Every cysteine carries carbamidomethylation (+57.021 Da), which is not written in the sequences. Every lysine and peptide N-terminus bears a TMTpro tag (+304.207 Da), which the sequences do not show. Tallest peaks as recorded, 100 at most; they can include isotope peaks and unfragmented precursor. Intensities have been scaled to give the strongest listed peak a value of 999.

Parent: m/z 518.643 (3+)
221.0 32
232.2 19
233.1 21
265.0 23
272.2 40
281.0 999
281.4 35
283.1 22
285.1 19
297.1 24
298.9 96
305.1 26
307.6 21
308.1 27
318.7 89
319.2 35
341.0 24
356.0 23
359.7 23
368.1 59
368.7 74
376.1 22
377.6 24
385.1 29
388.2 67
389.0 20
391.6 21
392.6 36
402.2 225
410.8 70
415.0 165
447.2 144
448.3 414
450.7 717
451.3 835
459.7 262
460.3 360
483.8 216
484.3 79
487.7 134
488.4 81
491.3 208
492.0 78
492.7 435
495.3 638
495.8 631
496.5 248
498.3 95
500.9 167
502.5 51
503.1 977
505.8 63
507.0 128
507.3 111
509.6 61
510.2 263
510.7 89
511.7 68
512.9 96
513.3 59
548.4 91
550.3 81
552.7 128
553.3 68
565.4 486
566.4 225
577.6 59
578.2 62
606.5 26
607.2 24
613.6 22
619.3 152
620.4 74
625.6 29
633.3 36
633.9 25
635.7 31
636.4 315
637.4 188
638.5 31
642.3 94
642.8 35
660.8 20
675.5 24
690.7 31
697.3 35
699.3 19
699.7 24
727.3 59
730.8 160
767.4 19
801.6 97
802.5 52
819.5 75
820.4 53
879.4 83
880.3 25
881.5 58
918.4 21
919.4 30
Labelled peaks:
451.3	y1
565.4	y2
636.4	y3
318.7	y3^2
879.4	y6
675.5	b4
819.5	b6
918.4	b7
459.7	b7^2
495.3	b8^2
552.7	b9^2
619.3	y3-NH3
450.7	b7-H2O^2
512.9	precursor-H2O^3
566.4	y2 M+1
620.4	y3-NH3 M+1
880.3	y6 M+1
Proposed sequence: IAADGSVANK
Confidence: probable
Other possibilities: none close
PTMs: only the fixed ones; Protein: Methylthioribose-1-phosphate isomerase (mtnA, A0A291Q9K0); Residues: 261-270; Protein's organism: Streptomyces formicae; Observed mass: 1552.907 Da

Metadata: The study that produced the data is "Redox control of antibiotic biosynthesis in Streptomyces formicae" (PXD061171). In terms of species, the sample is from Streptomyces formicae. Sample conditions: material: whole-cell biomass; medium: SFM agar; time: 5 days growth. The enzyme used for digestion was trypsin. Instrument: Orbitrap Eclipse; fragmentation: CID. Fragment masses are of low resolution, good to about 0.5 m/z.